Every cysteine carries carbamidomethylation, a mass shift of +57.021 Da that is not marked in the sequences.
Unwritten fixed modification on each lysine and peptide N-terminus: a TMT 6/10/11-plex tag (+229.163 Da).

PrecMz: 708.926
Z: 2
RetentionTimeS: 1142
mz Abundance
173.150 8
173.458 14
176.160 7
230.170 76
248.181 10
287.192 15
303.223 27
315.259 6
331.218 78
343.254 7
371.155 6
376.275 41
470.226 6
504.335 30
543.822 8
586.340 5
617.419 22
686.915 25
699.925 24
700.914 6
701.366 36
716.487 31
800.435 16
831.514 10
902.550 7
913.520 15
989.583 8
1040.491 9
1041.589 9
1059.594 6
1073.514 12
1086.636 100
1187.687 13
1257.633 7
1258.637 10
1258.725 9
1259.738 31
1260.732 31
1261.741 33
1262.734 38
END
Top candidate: TPSADVIQK (secure)
PTMs: only the fixed ones; Elemental formula: C57[13C]8H111N13[15N]2O19; Share of listed intensity explained: 64%; Source protein: Dynein axonemal heavy chain 6 (DNAH6, Q9C0G6); Protein positions: 474-482; Taxon: Homo sapiens; Order not fixed by the main ion series: none
Peak identities: y8+ 1086.636, b1+ 331.218, intact tag 230.170, y1+ 376.275, b5+ 701.366, y4+ 716.487, y2+ 504.335, a1+ 303.223, prec-H2O++ 699.925, y3+ 617.419, b6+ 800.435, b7+ 913.520, y5+ 831.514, y8++ 543.822, y7+ 989.583, y6+ 902.550, int. PSAD 371.155, int. PSADV 470.226, b4+ 586.340

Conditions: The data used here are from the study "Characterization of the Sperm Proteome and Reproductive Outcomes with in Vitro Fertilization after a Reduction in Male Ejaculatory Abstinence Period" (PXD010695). In terms of species, the sample is from Homo sapiens. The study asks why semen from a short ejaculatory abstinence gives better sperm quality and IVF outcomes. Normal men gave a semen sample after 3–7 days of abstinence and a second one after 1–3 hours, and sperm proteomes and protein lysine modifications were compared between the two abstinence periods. The sample: material: sperm from semen; clinical group: normal. Enzymatic digestion was performed using trypsin. Precursors were fragmented using HCD; instrument: Orbitrap Fusion.